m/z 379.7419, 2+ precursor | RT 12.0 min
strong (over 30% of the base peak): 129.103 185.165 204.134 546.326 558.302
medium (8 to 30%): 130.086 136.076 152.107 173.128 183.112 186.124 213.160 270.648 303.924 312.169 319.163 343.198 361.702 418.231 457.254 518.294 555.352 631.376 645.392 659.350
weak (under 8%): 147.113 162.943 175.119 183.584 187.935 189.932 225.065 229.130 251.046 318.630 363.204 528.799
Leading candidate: LVKVDGK, 99%
Modifications: none; Formula: C34H63N9O10; Calculated mass: 757.4698 Da; Error: -0.7 ppm; Intensity explained: 60%; Backbone bonds with an ion: 6 of 6; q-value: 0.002; Protein match: Small ribosomal subunit protein eS4 (rps4, P51405); Protein positions: 69-75; Precursor neutral mass: 757.469 Da; Stretches of unproven order: none
Fragment matches: {"y1": 147.113, "y2": 204.134, "y3": 319.163, "y4": 418.231, "y5": 546.326, "y6": 645.392, "b2": 213.160, "b5": 555.352, "y1-H2O": 129.103, "y1-NH3": 130.086, "y2-H2O": 186.124, "a2": 185.165, "KVD internal": 343.198}

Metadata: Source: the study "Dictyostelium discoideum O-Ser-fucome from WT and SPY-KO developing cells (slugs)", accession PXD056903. Origin (species): Dictyostelium discoideum. Anti-FOS antibody bead immunoprecipitation from CHAPS lysate, elution with methylfucoside in urea, reduction, alkylation, LysC/trypsin digestion, C18 cleanup; nanoLC 75 min gradient, Q Exactive Plus, stepped HCD, top 20. Sample conditions: strain: AX3; genotype: wild type; treatment: immunoprecipitation with anti-O-Ser-fucose antibody; extract: anti-FOS immunoprecipitate. Digestion enzyme: trypsin. For these measurements the instrument was Q Exactive Plus and fragmentation was done by HCD.